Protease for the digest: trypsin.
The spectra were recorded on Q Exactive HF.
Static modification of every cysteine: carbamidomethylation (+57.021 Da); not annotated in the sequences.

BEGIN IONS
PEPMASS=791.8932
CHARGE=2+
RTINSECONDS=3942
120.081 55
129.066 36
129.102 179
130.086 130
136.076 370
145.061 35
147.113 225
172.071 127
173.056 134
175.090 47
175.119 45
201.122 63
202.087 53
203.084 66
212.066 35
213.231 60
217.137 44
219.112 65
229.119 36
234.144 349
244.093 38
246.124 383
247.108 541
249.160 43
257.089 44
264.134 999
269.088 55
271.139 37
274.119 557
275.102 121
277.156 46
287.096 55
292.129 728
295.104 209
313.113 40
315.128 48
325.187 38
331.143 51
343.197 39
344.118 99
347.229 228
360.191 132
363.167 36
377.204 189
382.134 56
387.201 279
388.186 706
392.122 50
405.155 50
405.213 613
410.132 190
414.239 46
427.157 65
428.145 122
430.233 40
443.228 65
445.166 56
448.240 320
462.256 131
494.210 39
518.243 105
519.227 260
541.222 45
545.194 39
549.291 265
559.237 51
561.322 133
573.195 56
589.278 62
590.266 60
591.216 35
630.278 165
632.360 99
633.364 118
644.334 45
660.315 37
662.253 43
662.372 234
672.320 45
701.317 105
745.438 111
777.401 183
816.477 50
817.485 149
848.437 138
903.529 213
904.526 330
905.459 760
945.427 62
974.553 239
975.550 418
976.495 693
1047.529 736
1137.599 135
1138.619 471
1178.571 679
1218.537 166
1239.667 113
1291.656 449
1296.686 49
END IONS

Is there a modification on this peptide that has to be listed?
No, nothing to report.

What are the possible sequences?
QYIMAAGADLSDISK - 0.99

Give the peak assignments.
int. AG = 129.066; y1-H2O = 129.102; y1-NH3 = 130.086; imm Y = 136.076; y1 = 147.113; int. MA-CO = 175.090; int. LS = 201.122; int. MA = 203.084; int. DL = 229.119; y2 = 234.144; int. GAD = 244.093; int. YI-CO = 249.160; a2 = 264.134; int. AAGA = 271.139; b2-H2O = 274.119; b2-NH3 = 275.102; int. YI = 277.156; b2 = 292.129; int. AGAD = 315.128; int. MAAG = 331.143; y3 = 347.229; b3-H2O = 387.201; b3-NH3 = 388.186; b3 = 405.213; y4 = 462.256; b4-H2O = 518.243; b4-NH3 = 519.227; y5 = 549.291; b5-H2O = 589.278; b5-NH3 = 590.266; b6-H2O = 660.315; y6 = 662.372; y7 = 777.401; y8 = 848.437; y9 = 905.459; y10 = 976.495; y11 = 1047.529; y12 = 1178.571; b12-H2O = 1218.537; y13 = 1291.656

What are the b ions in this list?
b2 and b3.

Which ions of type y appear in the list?
y1, y2, y3, y4, y5, y6, y7, y8, y9, y10, y11, y12 and y13.

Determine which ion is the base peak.
You are looking at a2 at m/z 264.134, which corresponds to the first 2 residues (QY), charge 1+, minus CO.